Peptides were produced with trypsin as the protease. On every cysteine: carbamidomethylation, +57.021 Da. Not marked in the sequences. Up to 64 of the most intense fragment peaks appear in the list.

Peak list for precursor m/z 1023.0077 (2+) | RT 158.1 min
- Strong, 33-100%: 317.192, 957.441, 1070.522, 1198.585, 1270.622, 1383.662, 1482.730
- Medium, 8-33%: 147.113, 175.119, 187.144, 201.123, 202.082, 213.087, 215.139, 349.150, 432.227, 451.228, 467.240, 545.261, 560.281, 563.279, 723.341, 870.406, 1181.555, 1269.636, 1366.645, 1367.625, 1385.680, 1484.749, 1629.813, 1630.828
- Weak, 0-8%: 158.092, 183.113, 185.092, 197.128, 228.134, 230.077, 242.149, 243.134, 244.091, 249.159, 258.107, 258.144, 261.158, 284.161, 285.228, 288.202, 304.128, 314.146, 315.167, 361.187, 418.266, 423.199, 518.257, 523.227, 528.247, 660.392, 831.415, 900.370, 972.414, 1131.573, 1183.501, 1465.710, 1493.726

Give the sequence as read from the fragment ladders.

For precursor m/z 1023.0077 and charge 2+: neutral mass 2044.001 Da.

Reading the y ions from the C-terminus, with water plus a proton (19.018) as the start:
y1 175.119: +156.101 = R
y3 317.192: +142.073 = a mass that would fit A + A
y5 560.281: +243.089 = a gap consistent with D + Q, or E + N, or G + W
y6 723.341: +163.060 = Y
y7 870.406: +147.065 = F
y8 957.441: +87.035 = S
y9 1070.522: +113.081 = L/I
y10 1198.585: +128.063 = Q
y11 1269.636: +71.051 = A
y12 1383.662: +114.026 = N
y13 1482.730: +99.068 = V
y14 1629.813: +147.083 = F
Last y ion to whole peptide (MH+): 415.20 = unidentified residues

b-ion series, N-terminus onward, starting at 1.007 (a proton):
b2 215.139: +214.132 = a gap consistent with L/I + T
b? 563.279: +348.140 = unidentified residues

Joining the ladders at b 215.139 and y 1629.813: 201.06 = a gap consistent with N + S

Combined: [gap 214.132][gap 201.06]FVNAQLSFY[gap 243.089][gap 142.073]R. These steps give only the mass of each gap. I and L are not distinguished.

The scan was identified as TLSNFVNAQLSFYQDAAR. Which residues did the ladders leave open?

214.132: TL, 214.132 by calculation
201.06: SN, 201.075 by calculation
243.089: QD, 243.086 by calculation
142.073: AA, 142.074 by calculation
The whole peptide comes to 2044.001 Da, against 2044.001 measured.

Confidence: 99%
Peak identities: 175.119 is y1 +R, 317.192 is y3 +AA, 560.281 is y5 +QD, 723.341 is y6 +Y, 870.406 is y7 +F, 957.441 is y8 +S, 1070.522 is y9 +L, 1198.585 is y10 +Q, 1269.636 is y11 +A, 1383.662 is y12 +N, 1482.730 is y13 +V, 1629.813 is y14 +F, 215.139 is b2 +TL, 563.279 is b5 +SNF, 158.092 is y1-NH3, 1181.555 is y10-NH3, 1366.645 is y12-NH3, 1465.710 is y13-NH3, 197.128 is b2-H2O, 284.161 is b3-H2O, 187.144 is a2, 183.113 is int LS-H2O, 201.123 is int LS, 202.082 is int SN, 242.149 is int QL, 244.091 is int QD, 258.107 is int DAA, 314.146 is int NAQ, 315.167 is int LSN, 349.150 is int SNF, 361.187 is int NFV, 432.227 is int FVNA, 1630.828 is y14 M+1